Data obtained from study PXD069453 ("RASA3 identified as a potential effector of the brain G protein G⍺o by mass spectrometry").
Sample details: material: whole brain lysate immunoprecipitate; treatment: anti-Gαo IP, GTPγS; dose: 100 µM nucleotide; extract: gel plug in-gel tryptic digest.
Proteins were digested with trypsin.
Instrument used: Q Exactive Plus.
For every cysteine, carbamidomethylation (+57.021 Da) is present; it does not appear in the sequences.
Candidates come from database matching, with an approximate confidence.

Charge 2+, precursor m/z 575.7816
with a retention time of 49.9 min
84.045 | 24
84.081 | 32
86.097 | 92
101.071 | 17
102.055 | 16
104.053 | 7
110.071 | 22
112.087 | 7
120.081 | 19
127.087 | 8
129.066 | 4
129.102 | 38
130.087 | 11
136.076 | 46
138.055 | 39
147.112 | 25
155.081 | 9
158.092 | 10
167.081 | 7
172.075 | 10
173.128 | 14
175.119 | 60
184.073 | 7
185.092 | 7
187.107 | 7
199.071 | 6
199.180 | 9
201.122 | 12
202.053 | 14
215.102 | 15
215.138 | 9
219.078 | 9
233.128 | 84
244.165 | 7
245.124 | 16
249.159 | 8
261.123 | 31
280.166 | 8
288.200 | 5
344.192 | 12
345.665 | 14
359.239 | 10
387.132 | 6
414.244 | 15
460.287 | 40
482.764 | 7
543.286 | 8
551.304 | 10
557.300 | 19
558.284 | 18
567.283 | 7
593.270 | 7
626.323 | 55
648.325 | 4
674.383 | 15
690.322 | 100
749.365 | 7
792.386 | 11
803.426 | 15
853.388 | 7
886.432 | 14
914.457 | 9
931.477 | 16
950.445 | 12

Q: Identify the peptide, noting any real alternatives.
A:
* LSPYPSSPM[+15.9949]R (prob. 99%)

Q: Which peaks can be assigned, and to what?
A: y1 at 175.119, y5 at 593.270, y6 at 690.322, y6++ at 345.665, y7 at 853.388, y8 at 950.445, b2 at 201.122, b5 at 558.284, y1-NH3 at 158.092, y6-CH4SO at 626.323, b3-H2O at 280.166, a2 at 173.128, immonium L/I at 86.097, immonium M at 104.053, immonium R-NH3 at 112.087, immonium Y at 136.076

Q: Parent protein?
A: WD repeat-containing protein 47 (Wdr47, Q8CGF6), residues 291 to 300.